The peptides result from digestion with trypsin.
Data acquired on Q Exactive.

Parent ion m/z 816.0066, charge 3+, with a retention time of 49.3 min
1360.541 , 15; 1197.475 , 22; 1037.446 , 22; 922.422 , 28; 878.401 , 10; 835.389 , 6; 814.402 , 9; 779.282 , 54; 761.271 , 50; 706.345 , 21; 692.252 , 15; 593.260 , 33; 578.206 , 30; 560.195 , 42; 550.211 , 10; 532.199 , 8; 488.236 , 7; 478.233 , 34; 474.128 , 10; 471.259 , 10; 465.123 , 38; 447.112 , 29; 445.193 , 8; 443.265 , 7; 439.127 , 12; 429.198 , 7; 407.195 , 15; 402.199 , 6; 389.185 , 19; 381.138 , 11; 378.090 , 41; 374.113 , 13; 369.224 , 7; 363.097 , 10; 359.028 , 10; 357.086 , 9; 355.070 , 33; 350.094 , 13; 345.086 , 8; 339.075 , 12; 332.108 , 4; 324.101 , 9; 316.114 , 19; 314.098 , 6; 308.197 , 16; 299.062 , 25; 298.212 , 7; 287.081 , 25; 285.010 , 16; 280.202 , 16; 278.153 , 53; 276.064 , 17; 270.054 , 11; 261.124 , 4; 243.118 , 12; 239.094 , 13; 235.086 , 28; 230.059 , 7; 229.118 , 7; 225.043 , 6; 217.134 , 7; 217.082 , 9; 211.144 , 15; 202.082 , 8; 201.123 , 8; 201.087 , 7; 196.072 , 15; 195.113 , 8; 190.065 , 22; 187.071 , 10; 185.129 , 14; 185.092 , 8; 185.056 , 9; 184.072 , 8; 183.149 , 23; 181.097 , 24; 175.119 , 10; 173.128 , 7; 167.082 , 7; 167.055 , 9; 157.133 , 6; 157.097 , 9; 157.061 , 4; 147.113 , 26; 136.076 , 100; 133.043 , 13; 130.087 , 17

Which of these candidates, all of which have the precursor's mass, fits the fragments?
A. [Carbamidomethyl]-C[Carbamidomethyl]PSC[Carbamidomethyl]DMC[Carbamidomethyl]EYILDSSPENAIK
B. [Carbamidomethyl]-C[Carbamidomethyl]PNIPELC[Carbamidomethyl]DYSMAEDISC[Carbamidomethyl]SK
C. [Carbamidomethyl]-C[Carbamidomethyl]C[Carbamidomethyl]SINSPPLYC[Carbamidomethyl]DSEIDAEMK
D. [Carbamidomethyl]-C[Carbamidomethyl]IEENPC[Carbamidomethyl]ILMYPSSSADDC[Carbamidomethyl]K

The answer is C. b and y ions matched to peaks: 1 for A, 1 for B, 16 for C and 1 for D.

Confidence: 90%
Peak identities:
| m/z | ion |
|---|---|
| 136.076 | immonium Y |
| 779.282 | b6 |
| 278.153 | y2 |
| 761.271 | b6-H2O |
| 560.195 | b4-H2O |
| 378.090 | b2 |
| 465.123 | b3 |
| 478.233 | y4 |
| 593.260 | y5 |
| 578.206 | b4 |
| 447.112 | b3-H2O |
| 922.422 | y8 |
| 147.113 | y1 |
| 183.149 | PL-CO internal |
| 1037.446 | y9 |
| 1197.475 | y10 |
| 190.065 | a1 |
| 706.345 | y6 |
| 389.185 | y3-H2O |
| 316.114 | DAE internal |
| 276.064 | C[Carbamidomethyl]D internal |
| 130.087 | y1-NH3 |
| 308.197 | PPL internal |
| 692.252 | b5 |
| 211.144 | PL internal |
| 407.195 | y3 |
| 1360.541 | y11 |
| 133.043 | immonium C(cam) |
| 350.094 | a2 |
| 439.127 | YC[Carbamidomethyl]D internal |
| 471.259 | PPLY internal |
| 187.071 | DA internal |
| 363.097 | C[Carbamidomethyl]DS internal |
| 550.211 | a4 |
| 324.101 | YC[Carbamidomethyl] internal |
| 217.082 | SE internal |
| 157.097 | SP-CO internal |
| 184.072 | NS-H2O internal |
| 445.193 | DSEI internal |
| 345.086 | C[Carbamidomethyl]DS-H2O internal |
| 185.092 | SP internal |
| 201.123 | SI internal |
| 202.082 | NS internal |
| 195.113 | PP internal |
| 201.087 | AE internal |
| 167.082 | SP-H2O internal |
| 173.128 | SI-CO internal |
| 429.198 | EIDA internal |
| 229.118 | ID internal |
| 402.199 | SINS internal |
| 314.098 | DSE-H2O internal |
| 835.389 | y7 |
| 332.108 | DSE internal |
| 261.124 | y2-NH3 |